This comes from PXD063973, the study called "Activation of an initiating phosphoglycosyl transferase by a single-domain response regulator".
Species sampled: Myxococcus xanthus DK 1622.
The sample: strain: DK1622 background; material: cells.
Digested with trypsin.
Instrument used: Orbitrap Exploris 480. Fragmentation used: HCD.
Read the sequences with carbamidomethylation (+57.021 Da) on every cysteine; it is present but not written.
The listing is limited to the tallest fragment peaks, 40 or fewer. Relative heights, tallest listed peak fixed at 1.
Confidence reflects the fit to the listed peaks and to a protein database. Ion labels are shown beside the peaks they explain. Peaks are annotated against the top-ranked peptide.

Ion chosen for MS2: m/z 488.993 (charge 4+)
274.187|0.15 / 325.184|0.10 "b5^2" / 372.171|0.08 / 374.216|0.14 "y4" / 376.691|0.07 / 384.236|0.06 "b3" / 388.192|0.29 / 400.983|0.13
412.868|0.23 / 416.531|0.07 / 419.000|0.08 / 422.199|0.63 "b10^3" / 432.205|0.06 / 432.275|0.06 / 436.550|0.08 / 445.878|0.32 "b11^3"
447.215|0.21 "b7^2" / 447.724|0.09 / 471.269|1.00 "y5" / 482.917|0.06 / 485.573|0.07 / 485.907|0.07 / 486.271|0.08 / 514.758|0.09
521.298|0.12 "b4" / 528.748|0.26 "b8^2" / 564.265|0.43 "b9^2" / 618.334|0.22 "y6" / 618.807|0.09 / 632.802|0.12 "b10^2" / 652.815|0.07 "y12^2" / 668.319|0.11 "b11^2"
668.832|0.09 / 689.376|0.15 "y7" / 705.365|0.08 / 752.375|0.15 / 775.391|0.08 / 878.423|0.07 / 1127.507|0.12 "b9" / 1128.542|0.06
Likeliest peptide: RNIHQEDYAHAFPGAAR - 0.99
Formula: C85H125N29O25
Monoisotopic mass: 1951.9401 Da
Intensity explained: 63%
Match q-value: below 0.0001
Protein match: UDP-N-acetylmuramate:L-alanyl-gamma-D-glutamyl-meso-diaminopimelate ligase (mpl, Q1DB17)
Organism: Myxococcus xanthus
Measured neutral mass: 1951.943 Da
Order not shown by the fragments: R1-I3, E6-D7, G14-R17